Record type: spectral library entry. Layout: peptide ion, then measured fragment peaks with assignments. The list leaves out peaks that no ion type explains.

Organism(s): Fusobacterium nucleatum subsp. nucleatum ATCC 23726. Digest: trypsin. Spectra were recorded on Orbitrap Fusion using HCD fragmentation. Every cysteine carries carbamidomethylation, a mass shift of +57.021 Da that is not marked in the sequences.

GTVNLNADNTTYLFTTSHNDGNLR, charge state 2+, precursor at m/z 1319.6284
175.119[22] y(1)
186.087[6] internal NA
200.139[9] internal NL-CO
201.124[7] internal TV
214.119[20] internal VN
228.134[18] internal NL
240.134[23] b(3)-H2O
288.204[6] y(2)
342.178[6] internal NLN
354.177[9] b(4)-H2O
355.161[6] b(4)-NH3
372.188[15] b(4)
424.221[6] internal YLF
457.278[6] a(5)
459.268[100] y(4)
467.262[9] b(5)-H2O
468.246[8] b(5)-NH3
485.273[16] b(5)
574.296[13] y(5)
582.289[7] b(6)-NH3
653.325[7] b(7)-NH3
671.311[6] y(6)-NH3
688.339[30] y(6)
808.378[6] y(7)-NH3
825.397[28] y(7)
912.431[45] y(8)
1013.478[41] y(9)
1096.519[8] y(10)-H2O
1097.500[7] y(10)-NH3
1114.525[59] y(10)
1244.578[7] y(11)-NH3
1261.594[65] y(11)
1374.679[42] y(12)
1537.743[27] y(13)
1638.789[17] y(14)
1739.837[10] y(15)
Chance of being right: 0.99

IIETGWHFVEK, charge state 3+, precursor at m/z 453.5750
120.081[60] immonium F
129.102[86] y(1)-H2O
130.086[57] y(1)-NH3
147.113[100] y(1)
159.092[39] immonium W
199.181[76] a(2)
258.145[40] y(2)-H2O
276.156[21] y(2)
375.224[17] y(3)
522.293[34] y(4)
659.351[31] y(5)
902.451[12] y(7)
1003.499[12] y(8)
Chance of being right: 0.99

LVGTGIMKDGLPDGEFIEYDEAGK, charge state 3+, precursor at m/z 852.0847
185.092[10] internal PD-CO
185.165[100] a(2)
204.135[25] y(2)
213.087[28] internal PD
213.160[27] b(2)
215.139[10] internal IE-CO
233.165[20] internal FI-CO
243.134[8] internal IE
245.077[9] internal DE
260.143[15] internal MK
261.160[9] internal FI
270.109[19] internal PDG
270.182[8] b(3)
275.172[32] y(3)
279.098[7] internal YD
316.114[9] internal DEA
329.183[11] internal GTGI
334.141[8] internal GEF
386.204[14] y(4)-H2O
390.130[7] internal EYD-H2O
399.152[31] internal PDGE
404.215[25] y(4)
408.141[12] internal EYD
414.235[29] internal KDGL
519.242[25] y(5)
523.324[8] b(6)-H2O
546.221[12] internal PDGEF
659.305[10] internal PDGEFI
682.305[44] y(6)
793.338[15] y(7)-H2O
811.348[70] y(7)
924.432[39] y(8)
972.521[14] b(10)
1071.500[34] y(9)
1085.602[17] b(11)
1257.563[21] y(11)
1372.590[10] y(12)
1469.644[22] y(13)
Chance of being right: 0.99

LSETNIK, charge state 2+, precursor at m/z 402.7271
87.055[18] immonium N
102.055[22] immonium E
129.102[100] y(1)-H2O
130.086[49] y(1)-NH3
147.113[88] y(1)
173.129[69] a(2)
183.113[41] b(2)-H2O
201.124[31] b(2)
242.187[13] y(2)-H2O
260.197[74] y(2)
300.120[37] internal SET-H2O
318.130[34] internal SET
327.131[46] internal ETN-H2O
329.183[16] internal TNI
345.141[31] internal ETN
357.214[35] y(3)-NH3
374.240[47] y(3)
432.173[50] internal SETN
458.262[12] y(4)-NH3
475.288[73] y(4)
517.263[14] a(5)
545.258[21] b(5)
586.320[15] y(5)-H2O
604.331[26] y(5)
673.352[12] y(6)-H2O
691.363[83] y(6)
Chance of being right: 0.99